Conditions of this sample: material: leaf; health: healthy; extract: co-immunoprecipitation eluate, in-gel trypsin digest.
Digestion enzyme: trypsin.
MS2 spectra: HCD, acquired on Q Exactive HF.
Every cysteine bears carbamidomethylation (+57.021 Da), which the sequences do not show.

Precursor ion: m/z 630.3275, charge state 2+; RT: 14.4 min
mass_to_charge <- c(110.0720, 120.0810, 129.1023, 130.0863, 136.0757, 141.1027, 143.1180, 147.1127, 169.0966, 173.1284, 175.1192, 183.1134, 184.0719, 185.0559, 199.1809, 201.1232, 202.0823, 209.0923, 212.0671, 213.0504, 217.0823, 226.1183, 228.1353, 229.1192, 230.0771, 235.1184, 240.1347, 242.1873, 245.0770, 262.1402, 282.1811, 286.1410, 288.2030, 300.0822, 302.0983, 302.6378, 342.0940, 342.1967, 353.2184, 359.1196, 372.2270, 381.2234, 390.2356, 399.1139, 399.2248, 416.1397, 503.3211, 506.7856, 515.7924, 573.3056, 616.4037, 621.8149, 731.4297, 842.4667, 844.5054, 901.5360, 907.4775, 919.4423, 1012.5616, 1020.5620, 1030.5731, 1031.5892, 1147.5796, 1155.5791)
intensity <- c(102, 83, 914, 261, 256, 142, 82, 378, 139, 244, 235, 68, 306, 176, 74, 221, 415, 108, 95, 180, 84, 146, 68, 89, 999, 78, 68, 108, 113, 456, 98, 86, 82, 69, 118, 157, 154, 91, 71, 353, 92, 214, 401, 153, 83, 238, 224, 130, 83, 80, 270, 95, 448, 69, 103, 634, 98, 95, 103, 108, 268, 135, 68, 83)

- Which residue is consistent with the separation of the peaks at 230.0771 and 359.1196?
  Taking the difference yields 129.0425, in agreement with glutamate (E), residue mass 129.0426.

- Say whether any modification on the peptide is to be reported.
  No modification to report.

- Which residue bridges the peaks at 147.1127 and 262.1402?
  gap=115.0275; residue=aspartate (D); residue mass=115.0269

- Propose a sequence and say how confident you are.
  1) NDEGIDLLKDK	almost certain, 99%

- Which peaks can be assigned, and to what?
    147.11 y1
  262.14 y2
  390.24 y3
  503.32 y4
  616.40 y5
  731.43 y6
  901.54 y8
  1030.57 y9
  515.79 y9^2+
  573.31 y10^2+
  230.08 b2
  359.12 b3
  416.14 b4
  129.10 y1-H2O
  130.09 y1-NH3
  372.23 y3-H2O
  1012.56 y9-H2O
  506.79 y9-H2O^2+
  212.07 b2-H2O
  213.05 b2-NH3
  342.09 b3-NH3
  399.11 b4-NH3
  202.08 a2
  621.81 prec-NH3^2+
  201.12 internal-ID-CO
  217.08 internal-DE-CO
  229.12 internal-ID
  242.19 internal-LK
  245.08 internal-DE
  286.14 internal-GID
  302.10 internal-DEG
  399.22 internal-GIDL

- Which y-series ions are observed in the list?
  y1, y2, y3, y4, y5, y6, y8, y9 and y10.